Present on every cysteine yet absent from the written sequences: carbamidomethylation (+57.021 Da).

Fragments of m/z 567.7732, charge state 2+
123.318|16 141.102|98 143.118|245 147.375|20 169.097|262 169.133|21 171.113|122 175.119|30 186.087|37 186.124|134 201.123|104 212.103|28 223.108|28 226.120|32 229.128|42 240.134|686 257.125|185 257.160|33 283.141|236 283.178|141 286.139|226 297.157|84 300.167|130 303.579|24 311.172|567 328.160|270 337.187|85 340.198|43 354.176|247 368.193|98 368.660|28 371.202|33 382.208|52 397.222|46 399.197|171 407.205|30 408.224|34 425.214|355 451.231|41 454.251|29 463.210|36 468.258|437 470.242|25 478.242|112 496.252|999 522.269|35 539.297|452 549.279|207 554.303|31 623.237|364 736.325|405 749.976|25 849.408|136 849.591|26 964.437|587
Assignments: 175.119 y1, 463.210 y3, 623.237 y4, 736.325 y5, 368.660 y5(2+), 849.408 y6, 425.214 y6(2+), 964.437 y7, 171.113 b2, 286.139 b3, 143.118 a2
Peptide matches:
1. AVDILCQCR	99%
Chemical formula: C45H79N15O15S2; Monoisotopic mass: 1133.5321 Da; Mass error: -0.3 ppm; Explained intensity: 28%; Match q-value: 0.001; Precursor neutral mass: 1133.532 Da

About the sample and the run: Species in the dataset: Spodoptera frugiperda and Trichoplusia ni. Enzyme used for proteolysis: trypsin. Processing: isotope clusters collapsed and converted to charge 1; other peaks left as measured.